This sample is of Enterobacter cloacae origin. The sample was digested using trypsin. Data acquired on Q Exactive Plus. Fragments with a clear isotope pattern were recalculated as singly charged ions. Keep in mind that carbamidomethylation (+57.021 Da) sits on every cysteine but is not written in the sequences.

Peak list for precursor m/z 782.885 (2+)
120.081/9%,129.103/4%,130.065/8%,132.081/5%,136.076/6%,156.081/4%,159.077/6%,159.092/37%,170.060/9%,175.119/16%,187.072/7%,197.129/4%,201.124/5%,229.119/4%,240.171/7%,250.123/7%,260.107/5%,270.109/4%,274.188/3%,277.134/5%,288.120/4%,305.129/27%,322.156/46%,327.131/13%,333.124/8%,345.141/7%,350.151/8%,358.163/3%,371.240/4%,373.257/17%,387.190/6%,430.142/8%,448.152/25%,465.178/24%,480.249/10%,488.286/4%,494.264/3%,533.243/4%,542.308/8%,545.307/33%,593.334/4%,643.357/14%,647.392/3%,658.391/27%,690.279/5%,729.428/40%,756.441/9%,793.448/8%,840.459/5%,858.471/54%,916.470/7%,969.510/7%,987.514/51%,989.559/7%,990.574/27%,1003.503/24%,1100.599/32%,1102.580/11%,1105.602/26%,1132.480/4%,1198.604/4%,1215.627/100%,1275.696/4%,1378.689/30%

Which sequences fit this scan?
WYDLEEALGDVVR - confident, 99%

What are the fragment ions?
175.119: y1+ +R
274.188: y2+ +V
373.257: y3+ +V
488.286: y4+ +D
545.307: y5+ +G
658.391: y6+ +L
729.428: y7+ +A
858.471: y8+ +E
987.514: y9+ +E
494.264: y9++
1100.599: y10+ +L
1215.627: y11+ +D
1378.689: y12+ +Y
350.151: b2+ +WY
465.178: b3+ +D
840.459: y8-H2O+
969.510: y9-H2O+
1198.604: y11-NH3+
322.156: a2+
201.124: int DL-CO
229.119: int DL
358.163: int DLE
136.076: immonium Y
159.092: immonium W